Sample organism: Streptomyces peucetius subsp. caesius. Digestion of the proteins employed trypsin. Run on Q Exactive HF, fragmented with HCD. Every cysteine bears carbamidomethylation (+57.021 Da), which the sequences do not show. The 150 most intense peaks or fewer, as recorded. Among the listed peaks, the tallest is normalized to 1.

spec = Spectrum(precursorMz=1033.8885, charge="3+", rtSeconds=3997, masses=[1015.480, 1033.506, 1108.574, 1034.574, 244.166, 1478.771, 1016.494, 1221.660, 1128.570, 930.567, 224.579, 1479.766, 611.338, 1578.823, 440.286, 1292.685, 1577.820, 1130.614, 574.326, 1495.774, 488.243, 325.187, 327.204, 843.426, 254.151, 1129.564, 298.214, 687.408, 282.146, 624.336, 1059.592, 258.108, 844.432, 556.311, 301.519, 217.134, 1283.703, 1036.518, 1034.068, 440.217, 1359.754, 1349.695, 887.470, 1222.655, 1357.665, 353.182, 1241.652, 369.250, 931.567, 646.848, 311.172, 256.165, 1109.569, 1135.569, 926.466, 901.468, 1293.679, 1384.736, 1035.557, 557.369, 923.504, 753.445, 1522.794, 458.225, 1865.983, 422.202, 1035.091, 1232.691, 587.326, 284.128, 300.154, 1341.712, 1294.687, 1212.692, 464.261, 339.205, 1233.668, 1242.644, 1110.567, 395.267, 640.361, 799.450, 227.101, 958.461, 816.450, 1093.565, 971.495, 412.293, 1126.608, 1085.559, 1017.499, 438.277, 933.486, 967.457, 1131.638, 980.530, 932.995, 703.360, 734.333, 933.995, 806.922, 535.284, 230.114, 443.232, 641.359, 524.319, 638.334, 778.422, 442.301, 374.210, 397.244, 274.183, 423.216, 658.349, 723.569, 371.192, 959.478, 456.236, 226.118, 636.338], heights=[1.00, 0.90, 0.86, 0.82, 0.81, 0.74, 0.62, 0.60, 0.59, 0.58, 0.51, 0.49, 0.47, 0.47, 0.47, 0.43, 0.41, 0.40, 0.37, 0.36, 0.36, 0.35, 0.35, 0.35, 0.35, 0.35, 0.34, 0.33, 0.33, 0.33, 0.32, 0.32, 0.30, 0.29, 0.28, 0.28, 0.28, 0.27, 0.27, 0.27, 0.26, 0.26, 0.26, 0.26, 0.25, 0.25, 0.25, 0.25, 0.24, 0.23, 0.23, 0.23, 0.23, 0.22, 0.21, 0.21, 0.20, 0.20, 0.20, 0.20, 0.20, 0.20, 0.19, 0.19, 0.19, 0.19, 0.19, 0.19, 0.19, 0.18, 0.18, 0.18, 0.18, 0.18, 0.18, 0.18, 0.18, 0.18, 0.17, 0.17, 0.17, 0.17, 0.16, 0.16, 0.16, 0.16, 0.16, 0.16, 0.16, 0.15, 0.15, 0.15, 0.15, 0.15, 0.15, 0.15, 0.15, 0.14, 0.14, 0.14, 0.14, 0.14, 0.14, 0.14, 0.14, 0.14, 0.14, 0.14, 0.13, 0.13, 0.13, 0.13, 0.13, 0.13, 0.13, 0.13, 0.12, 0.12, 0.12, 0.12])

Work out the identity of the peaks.
230.114 int(GAT)
244.166 y2
254.151 a3
258.108 int(AGE)
282.146 b3
325.187 a4
353.182 b4
371.192 int(IAGE)
374.210 int(PLY)
422.202 b5-H2O
440.217 b5
535.284 b6-H2O
557.369 y5
574.326 int(PLYSL)
611.338 b12^2
638.334 b13-NH3^2
646.848 b13^2
687.408 int(PLYSLI)
923.504 b9
926.466 b19-NH3^2
930.567 y8
931.567 y8 13C
980.530 b10
1059.592 y9
1085.559 b22^2
1108.574 b11
1109.569 b11 13C
1110.567 b11 13C2
1221.660 b12
1222.655 b12 13C
1292.685 b13
1293.679 b13 13C
1294.687 b13 13C2
1349.695 b14
1359.754 y13
1478.771 b15
1479.766 b15 13C
1522.794 y14
1577.820 b16
1578.823 b16 13C

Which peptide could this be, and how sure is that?
#1 (-17.03)-QAVASLVDRGQIAGEVYGATAEPLYSLIPK - 0.99

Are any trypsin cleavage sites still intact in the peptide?
1, namely after R9.

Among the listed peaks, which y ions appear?
y2, y5, y8, y9, y13 and y14.